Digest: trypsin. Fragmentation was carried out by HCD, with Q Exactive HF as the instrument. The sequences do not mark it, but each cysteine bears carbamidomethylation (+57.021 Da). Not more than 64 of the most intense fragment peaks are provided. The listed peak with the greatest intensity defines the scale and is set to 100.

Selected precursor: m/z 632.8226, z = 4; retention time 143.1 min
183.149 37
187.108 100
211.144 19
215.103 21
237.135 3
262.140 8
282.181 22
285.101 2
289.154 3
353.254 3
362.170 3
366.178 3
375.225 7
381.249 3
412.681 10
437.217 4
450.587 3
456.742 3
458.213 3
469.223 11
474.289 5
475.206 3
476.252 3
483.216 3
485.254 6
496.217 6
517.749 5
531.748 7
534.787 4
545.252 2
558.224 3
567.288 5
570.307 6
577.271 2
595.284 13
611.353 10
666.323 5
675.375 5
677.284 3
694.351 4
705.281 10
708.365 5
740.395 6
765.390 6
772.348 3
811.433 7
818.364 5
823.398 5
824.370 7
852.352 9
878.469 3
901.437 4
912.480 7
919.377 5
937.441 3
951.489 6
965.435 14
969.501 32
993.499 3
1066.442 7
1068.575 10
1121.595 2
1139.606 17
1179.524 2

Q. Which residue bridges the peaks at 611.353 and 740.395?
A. Gap: 129.042 | Match: glutamate (E) | Residue mass: 129.043

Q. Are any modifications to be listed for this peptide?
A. Yes, it has oxidation on M7.

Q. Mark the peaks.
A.
- y_2 +DK, 262.14
- y_3 +L, 375.23
- y_4 +V, 474.29
- y_5 +H, 611.35
- y_6 +E, 740.40
- y_7 +A, 811.43
- y_8 +T, 912.48
- y_8 2+, 456.74
- y_9 +G, 969.50
- y_9 2+, 485.25
- y_10 +V, 1068.58
- y_10 2+, 534.79
- y_11 +A, 1139.61
- y_11 2+, 570.31
- y_13 2+ +PI, 675.38
- y_13 3+, 450.59
- b_2 +DV, 215.10
- b_3 +F, 362.17
- b_6 +SWH, 772.35
- b_7 +M[Oxidation], 919.38
- b_8 +F, 1066.44
- b_9 +L, 1179.52
- y_9-H2O, 951.49
- y_9-H2O 2+, 476.25
- y_11-H2O, 1121.60
- a_2, 187.11
- LP-CO internal, 183.15
- LP internal, 211.14
- HV internal, 237.14
- PIA internal, 282.18
- HM[Oxidation] internal, 285.10
- EHV internal, 366.18
- PIAV internal, 381.25
- AEHV internal, 437.22
- HM[Oxidation]FL internal, 545.25

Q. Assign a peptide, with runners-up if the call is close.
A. DVFSWHM[Oxidation]FLPIAVGTAEHVLDK, confident

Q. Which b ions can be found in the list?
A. b2, b3, b6, b7, b8 and b9.